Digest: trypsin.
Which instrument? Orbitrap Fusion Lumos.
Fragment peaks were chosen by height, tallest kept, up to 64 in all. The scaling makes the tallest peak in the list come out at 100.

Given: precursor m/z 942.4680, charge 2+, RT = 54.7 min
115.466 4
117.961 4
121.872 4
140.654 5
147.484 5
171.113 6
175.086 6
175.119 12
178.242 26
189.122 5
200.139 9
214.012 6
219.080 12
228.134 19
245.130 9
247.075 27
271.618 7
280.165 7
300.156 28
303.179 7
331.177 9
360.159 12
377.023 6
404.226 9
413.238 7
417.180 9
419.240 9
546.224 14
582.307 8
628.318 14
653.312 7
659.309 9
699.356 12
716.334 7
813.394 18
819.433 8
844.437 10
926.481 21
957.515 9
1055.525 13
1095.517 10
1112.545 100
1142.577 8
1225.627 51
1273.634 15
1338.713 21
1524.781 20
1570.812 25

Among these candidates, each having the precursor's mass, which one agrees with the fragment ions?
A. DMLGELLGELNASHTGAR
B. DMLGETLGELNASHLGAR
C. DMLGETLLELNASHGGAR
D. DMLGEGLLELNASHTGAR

Choice A, DMLGELLGELNASHTGAR. Matched b and y fragment ions: 18 for A, 9 for B, 9 for C and 16 for D.

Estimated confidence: very strong
Annotation: 1112.545 -> y11; 1225.627 -> y12; 300.156 -> internal LGE; 247.075 -> b2; 926.481 -> y9; 1338.713 -> y13; 1524.781 -> y15; 228.134 -> internal LN; 813.394 -> y8; 546.224 -> b5; 628.318 -> y6; 1055.525 -> y10; 219.080 -> a2; 360.159 -> b3; 699.356 -> y7; 175.119 -> y1; 1095.517 -> y11-NH3; 200.139 -> internal LN-CO; 404.226 -> y4; 417.180 -> b4; 659.309 -> b6; 245.130 -> internal ML; 819.433 -> y16++; 413.238 -> internal LGEL; 303.179 -> y3; 171.113 -> internal LG